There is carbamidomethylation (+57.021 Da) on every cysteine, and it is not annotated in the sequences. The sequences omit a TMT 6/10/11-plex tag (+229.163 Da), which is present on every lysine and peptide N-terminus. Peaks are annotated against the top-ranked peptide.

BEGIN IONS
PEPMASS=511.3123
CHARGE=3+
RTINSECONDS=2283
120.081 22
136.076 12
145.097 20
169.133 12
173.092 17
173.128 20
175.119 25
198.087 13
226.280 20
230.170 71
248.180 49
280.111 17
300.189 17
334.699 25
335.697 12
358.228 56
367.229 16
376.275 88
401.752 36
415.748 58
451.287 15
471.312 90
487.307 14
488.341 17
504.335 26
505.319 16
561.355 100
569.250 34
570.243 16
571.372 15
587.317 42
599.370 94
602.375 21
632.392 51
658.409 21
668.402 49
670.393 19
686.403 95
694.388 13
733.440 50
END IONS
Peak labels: 376.275 -> y1 +K, 504.335 -> y2 +Q, 561.355 -> y3 +G, 632.392 -> y4 +A, 733.440 -> y5 +T, 358.228 -> b2 +GA, 471.312 -> b3 +L, 599.370 -> b4 +Q, 686.403 -> b5 +S, 487.307 -> y2-NH3, 571.372 -> a4, 658.409 -> a5, 145.097 -> int(TA-CO), 173.092 -> int(TA), 230.170 -> tag ion
Best hit: GALQSITAGQK 0.99
Modifications: only the fixed ones; Chemical formula: C61[13C]8H120N16[15N]2O20; Calculated mass: 1530.9135 Da; Share of listed intensity explained: 58%; Backbone bonds with an ion: 9 of 10; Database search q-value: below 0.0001; Organism: Homo sapiens; Residues the ladder does not order: G1-A2

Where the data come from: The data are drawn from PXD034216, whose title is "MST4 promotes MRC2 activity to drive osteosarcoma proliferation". Material from Homo sapiens was analysed. Sample conditions: strain: SaOS-2; material: osteosarcoma cells; tmt mix: MST4 overexpression and empty vector control, three replicates each. Proteins were cut into peptides with trypsin. Mass spectrometer Orbitrap Fusion, fragmentation HCD.